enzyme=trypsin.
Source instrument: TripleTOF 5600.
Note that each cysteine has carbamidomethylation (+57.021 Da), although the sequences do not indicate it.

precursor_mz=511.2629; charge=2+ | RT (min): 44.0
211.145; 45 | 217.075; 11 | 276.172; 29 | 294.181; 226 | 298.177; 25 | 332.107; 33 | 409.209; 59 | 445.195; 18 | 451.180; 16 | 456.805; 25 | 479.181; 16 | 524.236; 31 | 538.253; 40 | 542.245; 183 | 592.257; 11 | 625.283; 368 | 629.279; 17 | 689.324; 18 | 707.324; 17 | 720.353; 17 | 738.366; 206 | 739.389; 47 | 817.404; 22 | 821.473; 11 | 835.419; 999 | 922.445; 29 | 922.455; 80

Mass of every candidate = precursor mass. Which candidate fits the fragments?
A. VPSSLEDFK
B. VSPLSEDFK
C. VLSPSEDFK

Pick B, VSPLSEDFK. Totals of matched b and y ions: 5 for A, 7 for B and 5 for C.

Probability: 99%
Fragment assignments: 294.181 (y2 +FK); 409.209 (y3 +D); 538.253 (y4 +E); 625.283 (y5 +S); 738.366 (y6 +L); 835.419 (y7 +P); 922.455 (y8 +S); 276.172 (y2-H2O); 720.353 (y6-H2O); 817.404 (y7-H2O); 211.145 (int PL); 298.177 (int SPL); 332.107 (int SED); 445.195 (int LSED); 479.181 (int SEDF); 542.245 (int PLSED)